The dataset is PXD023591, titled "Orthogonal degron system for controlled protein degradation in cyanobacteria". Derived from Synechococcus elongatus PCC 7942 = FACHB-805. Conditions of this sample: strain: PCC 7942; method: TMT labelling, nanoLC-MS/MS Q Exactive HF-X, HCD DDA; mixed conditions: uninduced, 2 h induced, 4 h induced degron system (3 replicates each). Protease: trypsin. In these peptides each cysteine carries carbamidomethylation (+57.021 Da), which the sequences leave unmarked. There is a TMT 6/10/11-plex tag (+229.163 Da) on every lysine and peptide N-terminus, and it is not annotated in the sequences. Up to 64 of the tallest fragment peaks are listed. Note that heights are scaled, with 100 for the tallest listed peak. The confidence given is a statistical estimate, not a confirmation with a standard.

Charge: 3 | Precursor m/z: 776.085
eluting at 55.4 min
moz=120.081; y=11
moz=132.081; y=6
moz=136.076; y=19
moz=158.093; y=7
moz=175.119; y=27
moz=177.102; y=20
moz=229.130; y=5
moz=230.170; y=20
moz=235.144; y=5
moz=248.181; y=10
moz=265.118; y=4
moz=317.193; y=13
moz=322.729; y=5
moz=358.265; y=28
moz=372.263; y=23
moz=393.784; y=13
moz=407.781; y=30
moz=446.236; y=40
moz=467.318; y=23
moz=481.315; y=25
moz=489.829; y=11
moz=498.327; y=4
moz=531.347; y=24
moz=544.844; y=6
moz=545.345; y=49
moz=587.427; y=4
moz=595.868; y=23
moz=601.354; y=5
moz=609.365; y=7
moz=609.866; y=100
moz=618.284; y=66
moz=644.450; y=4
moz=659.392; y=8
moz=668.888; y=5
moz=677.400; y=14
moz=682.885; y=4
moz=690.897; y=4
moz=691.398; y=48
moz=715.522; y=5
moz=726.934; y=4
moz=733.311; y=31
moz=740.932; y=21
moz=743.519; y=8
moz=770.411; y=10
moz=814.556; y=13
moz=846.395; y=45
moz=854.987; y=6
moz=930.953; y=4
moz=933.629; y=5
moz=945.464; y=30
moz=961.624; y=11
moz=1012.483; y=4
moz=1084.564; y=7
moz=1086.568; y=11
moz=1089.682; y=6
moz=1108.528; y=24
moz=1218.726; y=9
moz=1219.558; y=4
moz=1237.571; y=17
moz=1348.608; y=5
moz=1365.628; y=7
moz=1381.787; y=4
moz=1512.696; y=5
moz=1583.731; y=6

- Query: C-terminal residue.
  Arginine, symbol R.

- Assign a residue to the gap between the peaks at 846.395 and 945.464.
  They sit 99.069 apart, and that matches valine (V) (residue mass 99.068).

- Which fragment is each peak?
  120.081 → imm(F)
136.076 → imm(Y)
158.093 → y1-17
175.119 → y1
229.130 → y2-17
230.170 → whole tag
317.193 → y3
322.729 → b2^2+
372.263 → b3^2+
407.781 → b4^2+
446.236 → y4
481.315 → b5^2+
545.345 → b6^2+
587.427 → b1
601.354 → b7-17^2+
609.866 → b7^2+
618.284 → y6
644.450 → b2
682.885 → b8-17^2+
691.398 → b8^2+
715.522 → a3
733.311 → y7
740.932 → b9^2+
743.519 → b3
770.411 → precursor-17^3+
814.556 → b4
846.395 → y8
854.987 → b11^2+
933.629 → a5
945.464 → y9
961.624 → b5
1089.682 → b6
1108.528 → y10
1218.726 → b7
1219.558 → y11-18
1237.571 → y11
1348.608 → y12-17
1365.628 → y12
1381.787 → b8
1512.696 → y13
1583.731 → y14

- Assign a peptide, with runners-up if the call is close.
  KGVAFQEYVIDGDEAAR - 0.99

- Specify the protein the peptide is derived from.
  Glutaredoxin (Synpcc7942_2323, Q31KR6), residues 25 to 41.

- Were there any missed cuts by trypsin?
  1, located after K1.

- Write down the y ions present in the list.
  y1, y3, y4, y6, y7, y8, y9, y10, y11, y12, y13 and y14.